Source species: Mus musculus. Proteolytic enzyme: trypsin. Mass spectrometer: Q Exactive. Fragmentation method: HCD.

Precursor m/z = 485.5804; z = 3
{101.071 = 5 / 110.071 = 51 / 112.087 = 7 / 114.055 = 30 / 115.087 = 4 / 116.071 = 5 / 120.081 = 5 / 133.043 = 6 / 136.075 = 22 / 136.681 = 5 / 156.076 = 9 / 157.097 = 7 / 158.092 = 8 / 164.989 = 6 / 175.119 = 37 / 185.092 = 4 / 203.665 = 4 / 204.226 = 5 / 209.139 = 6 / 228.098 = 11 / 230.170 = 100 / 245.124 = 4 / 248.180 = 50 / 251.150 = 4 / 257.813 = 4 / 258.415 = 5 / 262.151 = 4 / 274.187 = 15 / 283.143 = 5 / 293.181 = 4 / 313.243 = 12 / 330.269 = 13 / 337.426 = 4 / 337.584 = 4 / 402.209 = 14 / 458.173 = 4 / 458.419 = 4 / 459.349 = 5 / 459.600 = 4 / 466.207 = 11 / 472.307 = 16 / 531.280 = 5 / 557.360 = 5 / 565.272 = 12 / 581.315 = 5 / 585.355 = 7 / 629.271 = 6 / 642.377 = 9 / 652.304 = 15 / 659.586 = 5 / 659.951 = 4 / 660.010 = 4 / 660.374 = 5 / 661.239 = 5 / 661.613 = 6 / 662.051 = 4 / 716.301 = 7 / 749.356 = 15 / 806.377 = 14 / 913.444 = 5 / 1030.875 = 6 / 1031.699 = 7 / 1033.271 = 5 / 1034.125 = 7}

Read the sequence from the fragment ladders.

Precursor m/z = 485.5804, charge = 3+, neutral mass = 1453.719 Da.

Reading from the C-terminal end, the y series starts at water plus a proton (19.018):
y1 175.119: +156.101 = R
y2 262.151: +87.032 = S
y4 466.207: +204.056 = a gap that may be G + M(+15.99) (this step gives no order)
y5 629.271: +163.064 = Y
y6 716.301: +87.030 = S
Between the last y ion and the whole peptide (MH+): 738.43 = unidentified residues

Series: b; read from: N-terminus; start: a proton (1.007):
b1 114.055: +113.048 = A with the terminal +42.01
b2 228.098: +114.043 = N
b3 585.355: +357.257 = K(+229.16)
b4 642.377: +57.022 = G

Joining the ladders at b 642.377 and y 716.301: 97.06 = P

What the steps support is [Acetyl]-ANK[TMT6plex]GPSY(204.056 Da)SR; they leave the rest open.

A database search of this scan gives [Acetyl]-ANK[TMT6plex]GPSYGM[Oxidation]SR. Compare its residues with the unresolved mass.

GM[Oxidation] weighs 204.057, for the gap of 204.056.
Total: 1453.719 Da calculated, 1453.719 Da from the precursor.

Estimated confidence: 0.99
Assigned peaks:
* 230.170 = cleaved tag
* 175.119 = y1
* 114.055 = b1
* 136.075 = immonium Y
* 652.304 = y6-CH4SO
* 749.356 = y7-CH4SO
* 402.209 = y4-CH4SO
* 806.377 = y8-CH4SO
* 565.272 = y5-CH4SO
* 228.098 = b2
* 466.207 = y4
* 642.377 = b4
* 158.092 = y1-NH3
* 585.355 = b3
* 112.087 = immonium R-NH3
* 716.301 = y6
* 629.271 = y5
* 557.360 = a3
* 293.181 = b3^2
* 245.124 = y2-NH3
* 262.151 = y2